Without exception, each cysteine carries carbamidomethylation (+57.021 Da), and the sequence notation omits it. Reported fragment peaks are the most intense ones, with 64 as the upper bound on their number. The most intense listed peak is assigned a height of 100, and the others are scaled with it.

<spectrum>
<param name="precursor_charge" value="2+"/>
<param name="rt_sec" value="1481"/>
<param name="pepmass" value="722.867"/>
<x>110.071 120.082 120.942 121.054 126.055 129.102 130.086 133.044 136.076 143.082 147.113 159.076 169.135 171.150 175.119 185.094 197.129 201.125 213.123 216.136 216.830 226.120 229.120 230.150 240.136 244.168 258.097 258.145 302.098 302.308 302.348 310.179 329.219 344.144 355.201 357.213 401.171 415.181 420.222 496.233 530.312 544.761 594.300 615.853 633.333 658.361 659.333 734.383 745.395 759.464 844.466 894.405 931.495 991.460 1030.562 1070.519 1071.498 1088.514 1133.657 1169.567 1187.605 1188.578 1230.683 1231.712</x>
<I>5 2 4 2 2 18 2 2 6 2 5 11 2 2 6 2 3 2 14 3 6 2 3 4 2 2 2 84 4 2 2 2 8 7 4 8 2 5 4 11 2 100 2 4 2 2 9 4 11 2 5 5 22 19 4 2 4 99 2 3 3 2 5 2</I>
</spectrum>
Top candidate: TGVVPPCTNVTSGR
How sure: near certain, 99%
Mods: only the fixed ones
Molecular formula: C59H101N19O21S
Intensity explained: 68%
Backbone bonds with an ion: 9 of 13
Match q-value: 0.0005
Species: Giardia duodenalis
Peak assignments:
175.119 → y1
420.222 → y4
633.333 → y6
734.383 → y7
894.405 → y8
991.460 → y9
496.233 → y9²⁺
1088.514 → y10
544.761 → y10²⁺
594.300 → y11²⁺
159.076 → b2
258.145 → b3
357.213 → b4
1070.519 → y10-H2O
1071.498 → y10-NH3
1169.567 → y11-H2O
240.136 → b3-H2O
230.150 → a3
329.219 → a4
169.135 → int VP-CO
197.129 → int VP
201.125 → int VT
133.044 → imm(C(cam))

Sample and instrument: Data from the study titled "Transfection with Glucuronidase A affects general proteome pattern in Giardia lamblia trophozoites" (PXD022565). The analysed material came from Giardia duodenalis assemblage B. Experimental condition: strain: WBC6; material: trophozoites; genotype: wild type (untransfected); medium: modified TYI-S-33. Proteolysis: trypsin. For these measurements the instrument was Q Exactive HF and fragmentation was done by HCD.